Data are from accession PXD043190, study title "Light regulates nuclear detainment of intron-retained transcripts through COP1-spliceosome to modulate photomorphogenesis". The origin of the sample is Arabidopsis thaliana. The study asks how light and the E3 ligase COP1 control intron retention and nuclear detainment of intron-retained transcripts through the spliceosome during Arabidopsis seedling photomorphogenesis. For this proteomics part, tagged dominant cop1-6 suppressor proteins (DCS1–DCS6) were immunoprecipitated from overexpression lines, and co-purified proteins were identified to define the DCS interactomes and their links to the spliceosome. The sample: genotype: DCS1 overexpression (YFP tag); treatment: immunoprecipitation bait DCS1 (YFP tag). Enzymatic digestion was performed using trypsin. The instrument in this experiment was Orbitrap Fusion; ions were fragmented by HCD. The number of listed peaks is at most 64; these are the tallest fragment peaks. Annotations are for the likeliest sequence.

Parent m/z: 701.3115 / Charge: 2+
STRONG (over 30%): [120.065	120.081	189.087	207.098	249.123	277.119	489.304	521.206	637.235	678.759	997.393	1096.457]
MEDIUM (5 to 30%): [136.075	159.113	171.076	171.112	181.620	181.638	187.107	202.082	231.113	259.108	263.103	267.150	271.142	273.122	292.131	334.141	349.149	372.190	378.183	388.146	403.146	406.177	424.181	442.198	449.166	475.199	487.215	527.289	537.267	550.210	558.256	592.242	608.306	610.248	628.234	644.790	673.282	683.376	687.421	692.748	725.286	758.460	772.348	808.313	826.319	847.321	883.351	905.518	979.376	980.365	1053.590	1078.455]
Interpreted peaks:
207.098 → y(2)
189.087 → y(2)-H2O
120.081 → F immonium
249.123 → a(2)
120.065 → y(1)
521.206 → b(4)-H2O
1096.457 → b(10)
997.393 → b(9)
277.119 → b(2)
263.103 → internal FD
372.190 → internal TGNV
406.177 → b(3)-H2O
187.107 → internal VS
808.313 → b(7)-H2O
449.166 → internal FDAD
592.242 → b(5)-H2O
979.376 → b(9)-H2O
610.248 → b(5)
883.351 → b(8)
334.141 → internal FDA
424.181 → b(3)
980.365 → b(9)-NH3
725.286 → b(6)
1078.455 → b(10)-H2O
259.108 → b(2)-H2O
403.146 → internal DADT
388.146 → internal DTGN
271.142 → internal GNV
826.319 → b(7)
159.113 → internal VS-CO
First choice: EFFDADTGNVVST
Assignment confidence: very high, 99%
Modifications: none
Chemical formula: C61H88N14O24
Calculated mass: 1400.6096 Da
Cleavages seen: 10 of 12
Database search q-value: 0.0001
Precursor neutral mass: 1400.608 Da
Termini: one end was not made by the enzyme
Residues whose order the peaks leave open: E1-F2, D4-A5